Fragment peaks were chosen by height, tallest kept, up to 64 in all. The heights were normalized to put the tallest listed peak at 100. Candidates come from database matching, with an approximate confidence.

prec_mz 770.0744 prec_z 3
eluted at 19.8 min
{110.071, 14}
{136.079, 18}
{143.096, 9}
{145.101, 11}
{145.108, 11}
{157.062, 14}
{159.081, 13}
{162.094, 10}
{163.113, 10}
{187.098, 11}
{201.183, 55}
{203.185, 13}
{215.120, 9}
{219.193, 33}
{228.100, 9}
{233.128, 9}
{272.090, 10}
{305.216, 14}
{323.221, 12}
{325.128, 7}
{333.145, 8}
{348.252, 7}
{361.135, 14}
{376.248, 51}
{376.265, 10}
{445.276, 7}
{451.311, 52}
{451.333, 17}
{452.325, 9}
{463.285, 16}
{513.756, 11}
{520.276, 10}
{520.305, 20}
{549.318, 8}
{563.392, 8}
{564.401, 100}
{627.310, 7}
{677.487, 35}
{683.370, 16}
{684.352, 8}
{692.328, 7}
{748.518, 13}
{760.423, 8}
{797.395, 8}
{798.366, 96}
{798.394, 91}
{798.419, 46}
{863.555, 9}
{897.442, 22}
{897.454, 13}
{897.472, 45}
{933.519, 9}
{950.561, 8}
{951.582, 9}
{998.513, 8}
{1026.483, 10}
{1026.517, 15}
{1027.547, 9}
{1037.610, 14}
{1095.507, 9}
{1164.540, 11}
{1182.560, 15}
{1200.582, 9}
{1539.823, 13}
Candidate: [iTRAQ8plex]-ASGYDVESSASSDAILK[iTRAQ8plex]
Match confidence: secure
Other candidates: none
Elemental formula: C85[13C]14H162N24[15N]2O36 | Calculated monoisotopic mass: 2307.2055 Da | Share of listed intensity explained: 44% | Cleavages seen: 14 of 16 | Residues the ladder does not order: none
Peak labels:
mz,ion
305.22,whole tag
348.25,a1
361.14,internal-ASSD
376.25,b1
445.28,b2-H2O
451.31,y1
463.29,b2
520.31,b3
564.40,y2
677.49,y3
683.37,b4
748.52,y4
798.39,b5
863.56,y5
897.45,b6
998.51,a7
1026.52,b7
1037.61,y7
1095.51,b8-H2O
1182.56,b9-H2O
1200.58,b9

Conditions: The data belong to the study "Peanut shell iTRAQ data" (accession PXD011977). Organism of origin: Arachis hypogaea. The sample: run type: fraction series; material: shell; extract: high-pH reversed-phase peptide fraction; itraq channels: mixed treatment conditions. Proteins were proteolysed with trypsin. The mass spectrometer was TripleTOF 5600.